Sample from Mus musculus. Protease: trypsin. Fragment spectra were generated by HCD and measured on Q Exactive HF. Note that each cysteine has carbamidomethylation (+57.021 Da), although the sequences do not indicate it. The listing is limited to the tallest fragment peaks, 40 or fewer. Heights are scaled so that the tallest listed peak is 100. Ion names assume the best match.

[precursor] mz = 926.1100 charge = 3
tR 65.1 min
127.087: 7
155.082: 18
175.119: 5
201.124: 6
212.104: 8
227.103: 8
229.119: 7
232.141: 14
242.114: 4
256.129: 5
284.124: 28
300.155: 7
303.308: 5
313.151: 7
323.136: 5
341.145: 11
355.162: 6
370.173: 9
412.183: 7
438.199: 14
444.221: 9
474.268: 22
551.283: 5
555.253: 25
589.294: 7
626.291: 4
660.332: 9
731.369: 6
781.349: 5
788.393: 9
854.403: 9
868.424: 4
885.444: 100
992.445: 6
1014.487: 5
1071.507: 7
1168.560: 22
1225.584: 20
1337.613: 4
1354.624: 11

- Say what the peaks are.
  y1 +R = 175.119 | y2 +G = 232.141 | y4 +LE = 474.268 | y5 +D = 589.294 | y6 +A = 660.332 | y7 +A = 731.369 | y8 +G = 788.393 | y9 +P = 885.444 | y10 +E = 1014.487 | y11 +G = 1071.507 | y12 +P = 1168.560 | y13 +G = 1225.584 | y14 +E = 1354.624 | b2 +EV = 229.119 | b3 +A = 300.155 | b9 = 854.403 | y9-NH3 = 868.424 | a2 = 201.124 | int(PG-CO) = 127.087 | int(PG) = 155.082 | int(GPG) = 212.104 | int(PE) = 227.103 | int(PGS) = 242.114 | int(PEG) = 284.124 | int(APGS) = 313.151 | int(EGPG) = 341.145 | int(QPE) = 355.162 | int(PGSQ) = 370.173 | int(GQPE) = 412.183 | int(PGEPG) = 438.199 | int(PGSQGQ) = 555.253

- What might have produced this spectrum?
  EVAPGSQGQPEGATIEGPGEPGAADLEGR (99%)

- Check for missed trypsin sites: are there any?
  None were missed.